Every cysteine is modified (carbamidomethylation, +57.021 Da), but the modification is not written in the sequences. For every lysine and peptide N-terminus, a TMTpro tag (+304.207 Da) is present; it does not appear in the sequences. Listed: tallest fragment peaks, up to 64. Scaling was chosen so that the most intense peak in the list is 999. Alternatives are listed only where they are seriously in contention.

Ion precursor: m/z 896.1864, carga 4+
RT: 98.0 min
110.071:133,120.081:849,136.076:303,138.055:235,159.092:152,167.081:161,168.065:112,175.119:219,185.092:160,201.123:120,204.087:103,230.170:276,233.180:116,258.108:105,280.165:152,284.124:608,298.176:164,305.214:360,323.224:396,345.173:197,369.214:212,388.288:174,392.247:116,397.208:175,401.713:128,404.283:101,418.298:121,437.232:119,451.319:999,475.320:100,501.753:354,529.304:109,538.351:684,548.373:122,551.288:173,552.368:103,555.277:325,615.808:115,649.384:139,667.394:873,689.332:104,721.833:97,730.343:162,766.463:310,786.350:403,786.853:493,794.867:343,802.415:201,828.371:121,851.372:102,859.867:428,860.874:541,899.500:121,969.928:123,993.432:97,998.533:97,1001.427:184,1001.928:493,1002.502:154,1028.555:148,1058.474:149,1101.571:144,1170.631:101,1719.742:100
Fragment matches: no assignments
Proposed sequence: unassigned

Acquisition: Organism of origin: Homo sapiens. Proteolysis: trypsin. Acquisition: HCD on Orbitrap Exploris 480.